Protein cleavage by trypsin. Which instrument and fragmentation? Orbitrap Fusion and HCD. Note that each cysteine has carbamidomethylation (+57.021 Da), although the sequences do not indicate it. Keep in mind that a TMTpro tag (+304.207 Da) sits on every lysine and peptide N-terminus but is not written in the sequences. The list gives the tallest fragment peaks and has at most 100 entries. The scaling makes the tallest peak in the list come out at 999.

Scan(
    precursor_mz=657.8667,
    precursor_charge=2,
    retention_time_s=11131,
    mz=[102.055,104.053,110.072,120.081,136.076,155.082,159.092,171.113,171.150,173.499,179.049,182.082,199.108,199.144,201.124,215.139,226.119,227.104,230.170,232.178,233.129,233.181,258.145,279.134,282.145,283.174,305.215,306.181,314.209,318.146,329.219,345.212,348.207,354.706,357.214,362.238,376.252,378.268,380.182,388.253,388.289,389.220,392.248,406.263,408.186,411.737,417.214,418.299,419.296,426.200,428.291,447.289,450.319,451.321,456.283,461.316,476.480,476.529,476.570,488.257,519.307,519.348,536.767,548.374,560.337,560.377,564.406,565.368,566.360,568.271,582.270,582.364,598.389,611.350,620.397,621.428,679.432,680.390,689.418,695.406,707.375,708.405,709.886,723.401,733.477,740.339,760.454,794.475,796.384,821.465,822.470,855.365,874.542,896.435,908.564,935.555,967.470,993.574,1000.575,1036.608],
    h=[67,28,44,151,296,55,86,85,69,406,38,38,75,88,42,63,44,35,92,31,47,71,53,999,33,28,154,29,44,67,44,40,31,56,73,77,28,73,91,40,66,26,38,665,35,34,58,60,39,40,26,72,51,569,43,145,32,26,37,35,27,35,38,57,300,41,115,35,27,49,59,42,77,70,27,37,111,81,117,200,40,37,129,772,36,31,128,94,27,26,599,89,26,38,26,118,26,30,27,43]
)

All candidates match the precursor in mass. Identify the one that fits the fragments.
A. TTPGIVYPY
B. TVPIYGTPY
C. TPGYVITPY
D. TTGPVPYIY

Chosen: C (TPGYVITPY). b and y ion matches: 4 for A, 6 for B, 9 for C and 3 for D.

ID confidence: 99%
Identified fragments: imm(Y) = 136.076 | PG internal = 155.082 | TP-CO internal = 171.113 | y1 = 182.082 | TP internal = 199.108 | IT internal = 215.139 | y2 = 279.134 | tag ion = 305.215 | VIT internal = 314.209 | PGY internal = 318.146 | a1 = 378.268 | y3 = 380.182 | b1 = 406.263 | PGYV internal = 417.214 | b3 = 560.337 | a4 = 695.406 | b4 = 723.401 | a5 = 794.475 | b5 = 822.470 | b6 = 935.555 | b7 = 1036.608